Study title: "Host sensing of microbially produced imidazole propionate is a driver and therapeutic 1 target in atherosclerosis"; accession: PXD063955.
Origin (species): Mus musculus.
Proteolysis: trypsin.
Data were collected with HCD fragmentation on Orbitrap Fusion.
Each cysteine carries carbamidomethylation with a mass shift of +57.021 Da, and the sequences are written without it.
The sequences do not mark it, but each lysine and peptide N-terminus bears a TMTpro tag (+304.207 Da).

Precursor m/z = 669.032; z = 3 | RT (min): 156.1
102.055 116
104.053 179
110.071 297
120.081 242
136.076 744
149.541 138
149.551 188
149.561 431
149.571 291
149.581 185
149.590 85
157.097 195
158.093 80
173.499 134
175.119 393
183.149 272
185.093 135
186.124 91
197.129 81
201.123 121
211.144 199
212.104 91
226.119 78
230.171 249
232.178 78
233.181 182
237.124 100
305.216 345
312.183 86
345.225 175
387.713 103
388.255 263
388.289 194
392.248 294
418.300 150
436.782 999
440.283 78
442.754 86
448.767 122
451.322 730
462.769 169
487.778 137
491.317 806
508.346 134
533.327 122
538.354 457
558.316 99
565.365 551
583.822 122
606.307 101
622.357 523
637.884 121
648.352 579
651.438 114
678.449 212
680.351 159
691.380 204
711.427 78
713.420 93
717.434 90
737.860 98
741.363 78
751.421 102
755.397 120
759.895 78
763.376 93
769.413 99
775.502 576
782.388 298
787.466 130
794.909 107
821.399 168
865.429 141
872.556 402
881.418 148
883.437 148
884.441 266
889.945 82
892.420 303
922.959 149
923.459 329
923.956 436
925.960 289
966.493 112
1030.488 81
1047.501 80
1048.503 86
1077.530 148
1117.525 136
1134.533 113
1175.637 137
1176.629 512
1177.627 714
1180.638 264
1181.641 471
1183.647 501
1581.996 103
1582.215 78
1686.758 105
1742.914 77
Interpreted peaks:
451.32,y1 +K
565.37,y2 +N
678.45,y3 +L
775.50,y4 +P
388.26,y4^2
872.56,y5 +P
436.78,y5^2
392.25,b1 +S
491.32,b2 +V
622.36,b3 +M
782.39,b4 +C
883.44,b5 +T
865.43,b5-H2O
104.05,imm M
136.08,imm Y
305.22,tag ion
Rank 1: SVMCTYSPPLNK
Est. probability: 0.99
Molecular formula: C76[13C]14H147N17[15N]4O25S2; Calculated monoisotopic mass: 2004.0670 Da; Share of listed intensity explained: 32%; Cleavages seen: 10 of 11; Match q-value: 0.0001; Observed mass: 2004.074 Da